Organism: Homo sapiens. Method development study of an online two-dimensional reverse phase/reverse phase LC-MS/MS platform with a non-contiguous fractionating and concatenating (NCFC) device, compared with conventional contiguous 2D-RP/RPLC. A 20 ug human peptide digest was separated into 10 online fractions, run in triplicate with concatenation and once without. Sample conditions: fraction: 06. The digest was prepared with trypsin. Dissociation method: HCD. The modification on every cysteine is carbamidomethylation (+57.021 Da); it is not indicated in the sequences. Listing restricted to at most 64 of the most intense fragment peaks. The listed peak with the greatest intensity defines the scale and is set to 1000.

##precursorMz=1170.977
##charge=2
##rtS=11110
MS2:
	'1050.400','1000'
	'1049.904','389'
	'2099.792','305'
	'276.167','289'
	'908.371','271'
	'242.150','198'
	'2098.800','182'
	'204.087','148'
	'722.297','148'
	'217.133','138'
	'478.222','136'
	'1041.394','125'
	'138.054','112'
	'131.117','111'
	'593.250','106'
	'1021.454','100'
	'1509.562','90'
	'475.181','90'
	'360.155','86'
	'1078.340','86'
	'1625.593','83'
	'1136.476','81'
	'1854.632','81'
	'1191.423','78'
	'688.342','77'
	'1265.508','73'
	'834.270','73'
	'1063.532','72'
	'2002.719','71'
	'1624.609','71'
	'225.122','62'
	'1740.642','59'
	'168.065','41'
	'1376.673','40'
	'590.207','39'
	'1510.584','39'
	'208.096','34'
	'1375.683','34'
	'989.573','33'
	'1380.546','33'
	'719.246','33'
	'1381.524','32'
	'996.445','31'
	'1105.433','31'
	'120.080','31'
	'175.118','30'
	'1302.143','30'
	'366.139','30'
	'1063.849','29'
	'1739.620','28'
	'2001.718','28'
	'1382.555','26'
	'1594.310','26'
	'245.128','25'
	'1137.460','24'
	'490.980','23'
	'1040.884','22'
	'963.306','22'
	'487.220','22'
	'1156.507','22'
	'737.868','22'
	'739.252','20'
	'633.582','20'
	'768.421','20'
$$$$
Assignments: y1 +R (175.118) | y2 +T (276.167) | y4 +SD (478.222) | y5 +D (593.250) | y6 +E (722.297) | y7 +W (908.371) | y8 +I (1021.454) | y9 +D (1136.476) | y10 +E (1265.508) | y11 +D (1380.546) | y12 +E (1509.562) | y13 +D (1624.609) | y14 +D (1739.620) | y15 +D (1854.632) | y16 +F (2001.718) | y17 +P (2098.800) | y17(2+) (1049.904) | b2 +IQ (242.150) | y17-18(2+) (1040.884) | y17-17(2+) (1041.394) | y18-17(2+) (1105.433) | b2-17 (225.122) | internal PF-28 (217.133) | internal PF (245.128) | internal PFD (360.155) | internal PFDD (475.181) | internal PFDDD (590.207) | internal PFDDDE (719.246) | immonium F (120.080) | y17(2+) iso1 (1050.400) | y16 iso1 (2002.719) | y17 iso1 (2099.792)
Peptide: IQPFDDDEDEDIWEDSDTR selected as M+1
Confidence: 90%
Calculated mass: 2338.9350 Da
Bonds covered: 16 of 18
Taxon: Homo sapiens
Neutral mass: 2339.939 Da (M+1 peak)